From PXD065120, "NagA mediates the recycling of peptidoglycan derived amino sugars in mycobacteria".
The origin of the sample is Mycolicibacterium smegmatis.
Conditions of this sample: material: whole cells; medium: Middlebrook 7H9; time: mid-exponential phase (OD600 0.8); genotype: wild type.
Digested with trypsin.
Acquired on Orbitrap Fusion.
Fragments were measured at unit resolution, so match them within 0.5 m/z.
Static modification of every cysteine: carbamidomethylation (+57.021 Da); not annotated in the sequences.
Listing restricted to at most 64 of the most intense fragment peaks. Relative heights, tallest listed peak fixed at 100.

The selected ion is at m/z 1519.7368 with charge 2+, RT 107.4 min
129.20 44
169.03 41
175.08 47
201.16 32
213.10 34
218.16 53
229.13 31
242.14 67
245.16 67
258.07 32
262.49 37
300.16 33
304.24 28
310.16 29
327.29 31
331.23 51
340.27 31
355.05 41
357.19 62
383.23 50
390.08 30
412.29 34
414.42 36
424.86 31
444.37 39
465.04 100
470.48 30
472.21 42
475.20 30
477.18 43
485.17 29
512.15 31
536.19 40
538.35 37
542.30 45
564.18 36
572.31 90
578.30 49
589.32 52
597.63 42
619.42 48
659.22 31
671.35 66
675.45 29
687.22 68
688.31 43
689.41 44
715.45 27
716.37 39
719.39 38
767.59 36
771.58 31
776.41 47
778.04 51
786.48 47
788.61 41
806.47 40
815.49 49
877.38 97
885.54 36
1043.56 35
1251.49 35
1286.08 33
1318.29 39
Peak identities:
* 218.16 = y2+
* 331.23 = y3+
* 444.37 = y4+
* 572.31 = y6+
* 786.48 = y8+
* 1043.56 = y11+
* 465.04 = b4+
* 578.30 = b5+
* 806.47 = b8+
* 877.38 = b9+
Putative IDs:
- TSM[Oxidation]ELGGNAPFIVFDDADVDAAVDGAILAK (90%)
Modified residues: oxidation on M3 | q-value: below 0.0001 | Source protein: Succinate semialdehyde dehydrogenase (MSMEI_5386, I7G7Z8) | Stretches of unproven order: T1-E4, G6-N8, P10-V19, D20-A22, V23-D24, G25-A26, A29-K30